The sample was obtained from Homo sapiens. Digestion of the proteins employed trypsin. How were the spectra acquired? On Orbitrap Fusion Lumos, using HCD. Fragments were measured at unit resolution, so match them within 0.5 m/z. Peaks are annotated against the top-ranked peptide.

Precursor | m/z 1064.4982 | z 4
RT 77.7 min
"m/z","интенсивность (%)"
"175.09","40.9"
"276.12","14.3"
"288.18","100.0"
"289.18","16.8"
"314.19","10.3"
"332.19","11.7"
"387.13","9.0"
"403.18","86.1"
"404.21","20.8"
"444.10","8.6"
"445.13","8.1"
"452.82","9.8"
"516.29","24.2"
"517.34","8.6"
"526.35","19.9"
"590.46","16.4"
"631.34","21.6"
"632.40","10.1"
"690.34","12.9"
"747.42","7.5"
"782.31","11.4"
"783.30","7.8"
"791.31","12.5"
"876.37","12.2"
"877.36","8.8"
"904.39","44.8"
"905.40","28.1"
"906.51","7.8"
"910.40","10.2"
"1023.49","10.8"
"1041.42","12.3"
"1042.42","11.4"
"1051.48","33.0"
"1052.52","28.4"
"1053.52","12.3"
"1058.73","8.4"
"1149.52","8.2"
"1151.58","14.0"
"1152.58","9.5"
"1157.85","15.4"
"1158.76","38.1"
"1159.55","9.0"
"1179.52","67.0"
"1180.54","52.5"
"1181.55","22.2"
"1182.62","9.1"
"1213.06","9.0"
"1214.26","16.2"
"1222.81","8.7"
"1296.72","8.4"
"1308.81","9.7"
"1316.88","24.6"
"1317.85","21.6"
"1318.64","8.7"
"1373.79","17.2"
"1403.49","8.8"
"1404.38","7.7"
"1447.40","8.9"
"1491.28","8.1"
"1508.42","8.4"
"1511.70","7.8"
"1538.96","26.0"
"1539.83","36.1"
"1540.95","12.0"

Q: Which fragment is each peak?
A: 175.09 (y1 +R) | 288.18 (y2 +I) | 403.18 (y3 +D) | 516.29 (y4 +I) | 631.34 (y5 +D) | 782.31 (y6 +C(+47.98)) | 910.40 (y7 +K) | 1041.42 (y8 +M) | 1222.81 (y21^2) | 1316.88 (y23^2 +GM) | 1538.96 (y27^2) | 690.34 (b5) | 791.31 (b6 +T) | 904.39 (b7 +L) | 452.82 (b7^2) | 1051.48 (b8 +F) | 526.35 (b8^2) | 1179.52 (b9 +Q) | 590.46 (b9^2) | 1158.76 (b30^3) | 276.12 (a2) | 876.37 (a7) | 1151.58 (a9) | 1023.49 (a8 or y8-H2O) | 404.21 (y3 M+1) | 517.34 (y4 M+1) | 632.40 (y5 M+1) | 905.40 (b7 M+1) | 1180.54 (b9 M+1)

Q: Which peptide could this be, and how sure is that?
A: FRC(+57.02)PETLFQPSFIGMESAGIHETTYNSIMKC(+47.98)DIDIR (0.90)

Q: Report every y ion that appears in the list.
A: y1, y2, y3, y4, y5, y6, y7, y8, y21, y23 and y27.

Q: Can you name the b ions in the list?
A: b5, b6, b7, b8, b9 and b30.

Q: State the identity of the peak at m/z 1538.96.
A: It is y27^2 at m/z 1538.96: the last 27 residues (PSFIGMESAGIHETTYNSIMKCDIDIR), charge 2+.

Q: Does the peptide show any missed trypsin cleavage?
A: The count is 2, after R2 and K30.